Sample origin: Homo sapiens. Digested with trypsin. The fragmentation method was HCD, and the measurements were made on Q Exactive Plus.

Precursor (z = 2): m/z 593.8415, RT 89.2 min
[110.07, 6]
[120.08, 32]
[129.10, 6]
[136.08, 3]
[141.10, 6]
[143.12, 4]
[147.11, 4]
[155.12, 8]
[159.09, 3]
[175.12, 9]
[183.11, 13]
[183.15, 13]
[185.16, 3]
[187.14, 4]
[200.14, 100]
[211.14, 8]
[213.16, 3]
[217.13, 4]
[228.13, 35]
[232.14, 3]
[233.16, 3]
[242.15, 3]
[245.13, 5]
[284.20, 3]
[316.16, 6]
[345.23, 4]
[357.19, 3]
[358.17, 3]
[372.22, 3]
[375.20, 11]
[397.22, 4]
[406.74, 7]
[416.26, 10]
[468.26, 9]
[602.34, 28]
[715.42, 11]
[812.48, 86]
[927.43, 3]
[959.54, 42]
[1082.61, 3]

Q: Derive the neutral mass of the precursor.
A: 1185.668 Da, the result of (m/z minus 1.00728) times 2.

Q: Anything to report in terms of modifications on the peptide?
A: The answer is no.

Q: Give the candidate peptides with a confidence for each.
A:
1. NIFPIWALGR, probability 0.99

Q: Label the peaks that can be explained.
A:
y1 +R 175.12
y2 +G 232.14
y3 +L 345.23
y4 +A 416.26
y5 +W 602.34
y6 +I 715.42
y7 +P 812.48
y7++ 406.74
y8 +F 959.54
b2 +NI 228.13
b3 +F 375.20
b3-H2O 357.19
a2 200.14
int PI-CO 183.15
int PI 211.14
int FP-CO 217.13
int ALG 242.15
int FP 245.13
int PIW 397.22
int PIWA 468.26
Imm-F 120.08
Imm-W 159.09

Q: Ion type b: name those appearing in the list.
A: b2 and b3.

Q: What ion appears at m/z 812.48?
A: The ion at m/z 812.48 is y7, corresponding to the last 7 residues (PIWALGR), charge 1+.

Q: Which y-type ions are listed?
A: y1, y2, y3, y4, y5, y6, y7 and y8.

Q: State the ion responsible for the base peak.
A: You are looking at a2 at m/z 200.14, which corresponds to the first 2 residues (NI), charge 1+, minus CO.